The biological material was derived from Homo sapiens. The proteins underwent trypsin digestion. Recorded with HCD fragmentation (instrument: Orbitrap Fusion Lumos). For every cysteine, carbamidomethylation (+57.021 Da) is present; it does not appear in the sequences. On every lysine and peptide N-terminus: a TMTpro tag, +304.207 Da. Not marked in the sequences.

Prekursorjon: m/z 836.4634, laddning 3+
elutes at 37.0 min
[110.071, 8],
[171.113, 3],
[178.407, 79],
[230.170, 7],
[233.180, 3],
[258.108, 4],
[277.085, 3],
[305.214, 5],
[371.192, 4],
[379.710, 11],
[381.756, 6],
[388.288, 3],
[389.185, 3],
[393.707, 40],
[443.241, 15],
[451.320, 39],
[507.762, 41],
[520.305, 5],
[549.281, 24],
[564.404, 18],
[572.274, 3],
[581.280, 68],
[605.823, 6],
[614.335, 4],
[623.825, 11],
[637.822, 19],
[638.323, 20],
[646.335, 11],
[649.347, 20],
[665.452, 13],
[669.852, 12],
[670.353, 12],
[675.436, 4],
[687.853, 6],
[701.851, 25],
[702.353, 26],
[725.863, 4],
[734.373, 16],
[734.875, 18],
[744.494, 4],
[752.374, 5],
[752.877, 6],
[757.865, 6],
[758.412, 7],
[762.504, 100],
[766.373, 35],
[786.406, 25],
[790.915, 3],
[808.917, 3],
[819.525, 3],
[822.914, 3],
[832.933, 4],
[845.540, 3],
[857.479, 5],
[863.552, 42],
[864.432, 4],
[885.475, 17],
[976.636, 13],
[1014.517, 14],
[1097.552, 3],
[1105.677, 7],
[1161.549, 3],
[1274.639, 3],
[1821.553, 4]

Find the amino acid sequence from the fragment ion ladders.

The uncharged mass of the precursor at m/z 836.4634 (3+) is 2506.368 Da.

y ladder from the C-terminus, baseline water + proton = 19.018:
y1 451.320: +432.302 = K(+304.21)
y2 564.404: +113.084 = L/I
y3 665.452: +101.048 = T
y4 762.504: +97.052 = P
y5 863.552: +101.048 = T
y6 976.636: +113.084 = L/I
y7 1105.677: +129.041 = E
Last y -> MH+ (whole peptide): 1401.70 = a gap, not read here

b ions in order from the N-terminus, measured from a proton (1.007):
b2 520.305: +519.298 = maybe N + T, or Q + S, after taking off the terminal +304.21; order not shown
b3 649.347: +129.042 = E
b4 786.406: +137.059 = H
b5 885.475: +99.069 = V
b6 1014.517: +129.042 = E
b7 1161.549: +147.032 = M(+15.99)
b8 1274.639: +113.090 = L/I

b 1274.639 plus y 1105.677 differs from the neutral mass plus two protons by 128.07 = Q

Result: [519.298 Da]EHVEM[+15.9949]LQELTPTLK, incomplete where a mass is shown. Any L could be I.

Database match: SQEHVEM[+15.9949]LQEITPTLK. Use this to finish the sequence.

519.298: [+304.2071]-SQ, 519.298 by calculation
Peptide mass: 2506.360 Da (calculated).

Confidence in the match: 99%
Assignments: 451.320: y1, 564.404: y2, 665.452: y3, 762.504: y4, 381.756: y4^2, 863.552: y5, 976.636: y6, 1105.677: y7, 520.305: b2, 649.347: b3, 786.406: b4, 393.707: b4^2, 885.475: b5, 443.241: b5^2, 1014.517: b6, 507.762: b6^2, 1161.549: b7, 581.280: b7^2, 1274.639: b8, 637.822: b8^2, 701.851: b9^2, 766.373: b10^2, 822.914: b11^2, 744.494: y4-H2O, 845.540: y5-H2O, 1097.552: b7-CH4SO, 572.274: b7-H2O^2, 757.865: b10-NH3^2, 864.432: b12-H2O^2, 758.412: a4, 857.479: a5, 258.108: int(QE), 277.085: int(EM[+15.9949]), 371.192: int(LQE), 389.185: int(M[+15.9949]LQ), 110.071: imm(H), 305.214: intact tag, 638.323: b8^2 M+1, 702.353: b9^2 M+1